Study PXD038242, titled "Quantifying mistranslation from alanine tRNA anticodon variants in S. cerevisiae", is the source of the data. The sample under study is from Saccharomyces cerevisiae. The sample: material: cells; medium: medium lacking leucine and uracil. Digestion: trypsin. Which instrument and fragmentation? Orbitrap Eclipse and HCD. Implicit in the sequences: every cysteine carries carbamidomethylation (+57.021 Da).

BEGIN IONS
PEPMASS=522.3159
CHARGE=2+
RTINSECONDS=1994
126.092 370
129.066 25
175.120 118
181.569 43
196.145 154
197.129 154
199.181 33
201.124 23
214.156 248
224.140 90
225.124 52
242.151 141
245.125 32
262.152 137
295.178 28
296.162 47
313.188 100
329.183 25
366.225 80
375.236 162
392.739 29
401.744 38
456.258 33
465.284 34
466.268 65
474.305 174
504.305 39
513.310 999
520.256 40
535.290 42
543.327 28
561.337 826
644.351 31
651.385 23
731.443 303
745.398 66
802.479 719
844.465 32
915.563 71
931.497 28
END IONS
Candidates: {"QLAK[Acetyl]SVISR": "confident, 99%"}
Formula: C45H82N14O14 | Error: +3.6 ppm | Intensity explained: 87% | Bonds covered: 8 of 8 | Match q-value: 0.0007 | From protein: ATP synthase subunit 4, mitochondrial (ATP4, P05626) | Position in protein: 206-214 | Stretches of unproven order: none
What each peak is:
ion	m/z
immonium K(ac)-NH3	126.09
y(1)	175.12
int(IS)	201.12
a(2)	214.16
b(2)-H2O	224.14
b(2)-NH3	225.12
b(2)	242.15
y(2)-NH3	245.13
y(2)	262.15
b(3)-H2O	295.18
b(3)-NH3	296.16
b(3)	313.19
int(AK[Acetyl]S)	329.18
y(6)++	366.23
y(3)	375.24
y(7)-H2O++	392.74
y(7)++	401.74
b(4)-H2O	465.28
b(4)-NH3	466.27
y(4)	474.31
p-H2O++	513.31
y(5)-H2O	543.33
y(5)	561.34
b(6)-H2O	651.39
y(6)	731.44
y(7)	802.48
y(8)	915.56